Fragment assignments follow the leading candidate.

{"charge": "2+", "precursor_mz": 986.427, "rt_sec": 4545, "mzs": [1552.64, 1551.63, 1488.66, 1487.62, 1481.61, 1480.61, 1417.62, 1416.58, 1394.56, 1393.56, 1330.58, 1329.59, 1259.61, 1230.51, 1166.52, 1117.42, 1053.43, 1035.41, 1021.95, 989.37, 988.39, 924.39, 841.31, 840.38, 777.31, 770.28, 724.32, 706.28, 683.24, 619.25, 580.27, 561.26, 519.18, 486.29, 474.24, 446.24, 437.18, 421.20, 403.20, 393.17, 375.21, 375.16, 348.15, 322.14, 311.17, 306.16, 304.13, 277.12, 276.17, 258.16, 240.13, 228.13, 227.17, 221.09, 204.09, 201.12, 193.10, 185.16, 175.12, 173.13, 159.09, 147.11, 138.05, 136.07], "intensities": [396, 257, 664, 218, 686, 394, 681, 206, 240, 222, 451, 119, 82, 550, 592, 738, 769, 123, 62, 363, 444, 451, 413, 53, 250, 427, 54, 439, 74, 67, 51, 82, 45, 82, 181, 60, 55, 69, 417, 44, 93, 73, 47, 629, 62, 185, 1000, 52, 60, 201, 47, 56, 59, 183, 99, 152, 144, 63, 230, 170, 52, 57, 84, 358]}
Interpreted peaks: 173.13: int. TV-28, 175.12: y1, 193.10: a2, 201.12: int. TV, 221.09: b2, 277.12: int. EF, 304.13: b3-18, 306.16: y2, 322.14: b3, 348.15: int. EFA, 403.20: b4-18, 474.24: b5-18, 519.18: y4-17, 561.26: b6-18, 683.24: y5, 706.28: y6-64, 724.32: b7-18, 770.28: y6, 777.31: y7-64, 841.31: y7, 924.39: y8-64, 988.39: y8, 1053.43: y9-64, 1117.42: y9, 1166.52: y10-64, 1230.51: y10, 1393.56: y11, 1394.56: y11 iso1, 1480.61: y12, 1481.61: y12 iso1, 1551.63: y13, 1552.64: y13 iso1
Interpretation: GYTVASYIEFASM(+15.99)DDMR
Match confidence: high, 85%
Could also be: GYTVASYIEFASMDDM(+15.99)R, very low, 15%
The fragments leave the site open.
Mods: oxidation on M13 | Monoisotopic mass: 1970.8390 Da | Bond coverage: 13 of 16 | Source protein: Stress-response A/B barrel domain-containing protein (SMACR_02890, A0A8S8ZNL7) | Protein's organism: Sordaria macrospora | Neutral mass: 1970.839 Da | Residues whose order the peaks leave open: G1-Y2, M13-D15

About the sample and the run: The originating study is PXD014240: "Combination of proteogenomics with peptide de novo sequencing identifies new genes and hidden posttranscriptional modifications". The biological source of the sample is Sordaria macrospora. Sample conditions: strain: R19027 (wild type); genotype: wild type; genome: PRJNA391581; material: mycelium; time: 7 days; medium: BMM liquid medium; method: trypsin digestion, pH 8. Protease used: trypsin.